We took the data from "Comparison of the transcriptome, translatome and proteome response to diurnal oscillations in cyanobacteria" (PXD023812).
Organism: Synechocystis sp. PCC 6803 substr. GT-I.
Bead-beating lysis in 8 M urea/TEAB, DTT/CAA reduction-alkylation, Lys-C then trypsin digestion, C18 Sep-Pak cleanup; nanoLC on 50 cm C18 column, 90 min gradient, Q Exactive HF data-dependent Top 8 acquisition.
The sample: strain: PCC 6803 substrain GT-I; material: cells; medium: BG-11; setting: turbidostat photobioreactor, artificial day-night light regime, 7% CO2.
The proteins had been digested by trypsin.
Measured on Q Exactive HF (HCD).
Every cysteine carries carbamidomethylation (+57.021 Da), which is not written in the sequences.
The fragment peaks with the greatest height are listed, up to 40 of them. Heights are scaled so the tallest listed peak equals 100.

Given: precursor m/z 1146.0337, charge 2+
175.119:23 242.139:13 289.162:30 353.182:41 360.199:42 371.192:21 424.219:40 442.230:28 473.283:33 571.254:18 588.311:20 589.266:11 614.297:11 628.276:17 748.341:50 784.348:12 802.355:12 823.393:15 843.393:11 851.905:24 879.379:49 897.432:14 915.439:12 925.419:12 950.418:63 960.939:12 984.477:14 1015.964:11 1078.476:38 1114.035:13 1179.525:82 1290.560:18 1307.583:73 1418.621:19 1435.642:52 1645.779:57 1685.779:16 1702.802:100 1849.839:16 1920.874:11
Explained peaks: 175.119 is y(1), 289.162 is y(2), 353.182 is b(3)-H2O, 360.199 is y(3), 371.192 is b(3), 424.219 is b(4)-H2O, 442.230 is b(4), 473.283 is y(4), 571.254 is b(5)-H2O, 588.311 is y(5), 589.266 is b(5), 628.276 is b(6)-H2O, 748.341 is y(6), 823.393 is y(14)++, 843.393 is y(15)-NH3++, 851.905 is y(15)++, 879.379 is y(7), 925.419 is y(16)++, 950.418 is y(8), 960.939 is y(17)++, 984.477 is b(9), 1015.964 is y(18)-H2O++, 1078.476 is y(9), 1114.035 is p-CH4SO++, 1179.525 is y(10), 1290.560 is y(11)-NH3, 1307.583 is y(11), 1418.621 is y(12)-NH3, 1435.642 is y(12), 1645.779 is y(14), 1685.779 is y(15)-NH3, 1702.802 is y(15), 1849.839 is y(16), 1920.874 is y(17)
Call: EIQAM[Oxidation]GPLQQTQAMCDLANR (prob. 99%)
Modifications: oxidation on M5
Calculated mass: 2290.0504 Da
Matched intensity: 94%
Protein: Orange carotenoid-binding protein (slr1963, P74102)
Measured neutral mass: 2290.053 Da
Stretches of unproven order: E1-Q3, P7-L8